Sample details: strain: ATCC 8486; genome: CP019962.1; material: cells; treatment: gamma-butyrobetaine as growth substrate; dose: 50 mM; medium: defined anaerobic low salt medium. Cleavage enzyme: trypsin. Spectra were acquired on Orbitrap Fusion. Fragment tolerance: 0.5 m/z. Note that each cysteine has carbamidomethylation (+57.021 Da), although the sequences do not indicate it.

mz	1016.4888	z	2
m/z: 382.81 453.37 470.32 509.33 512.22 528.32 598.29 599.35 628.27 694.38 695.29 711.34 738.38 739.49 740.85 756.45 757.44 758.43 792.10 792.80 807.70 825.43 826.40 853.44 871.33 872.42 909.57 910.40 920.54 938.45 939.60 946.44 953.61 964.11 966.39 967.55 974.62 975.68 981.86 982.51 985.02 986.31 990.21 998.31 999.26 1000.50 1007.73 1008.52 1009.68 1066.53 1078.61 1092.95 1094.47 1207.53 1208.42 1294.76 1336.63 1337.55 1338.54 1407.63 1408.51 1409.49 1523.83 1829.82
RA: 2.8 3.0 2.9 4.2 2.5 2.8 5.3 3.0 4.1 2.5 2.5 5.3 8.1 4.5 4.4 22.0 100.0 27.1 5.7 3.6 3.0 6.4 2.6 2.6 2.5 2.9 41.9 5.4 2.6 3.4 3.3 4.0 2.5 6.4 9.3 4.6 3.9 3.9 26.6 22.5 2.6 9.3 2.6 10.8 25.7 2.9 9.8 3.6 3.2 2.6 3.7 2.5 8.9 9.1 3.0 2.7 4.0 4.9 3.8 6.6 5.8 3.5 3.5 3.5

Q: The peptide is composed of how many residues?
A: Peptide length = 20 residues.

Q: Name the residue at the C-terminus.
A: Lysine, i.e. K.

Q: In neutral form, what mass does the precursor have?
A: Using (m/z − 1.00728) × 2, the mass is 2030.963 Da.

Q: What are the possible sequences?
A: LTPEAIAEIQNNGGDSSMGK
Certainty: almost certain

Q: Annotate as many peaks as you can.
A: 509.33 [y5]; 512.22 [b5]; 738.38 [y8]; 739.49 [y8 isotope]; 825.43 [b8]; 826.40 [b8 isotope]; 909.57 [y18 2+]; 920.54 [b9-H2O]; 938.45 [b9]; 966.39 [y10]; 967.55 [y10 isotope]; 1007.73 [precursor-H2O 2+]; 1066.53 [b10]; 1094.47 [y11]; 1207.53 [y12]; 1208.42 [y12 isotope]; 1294.76 [b12]; 1336.63 [y13]; 1407.63 [y14]; 1408.51 [y14 isotope]; 1523.83 [b15]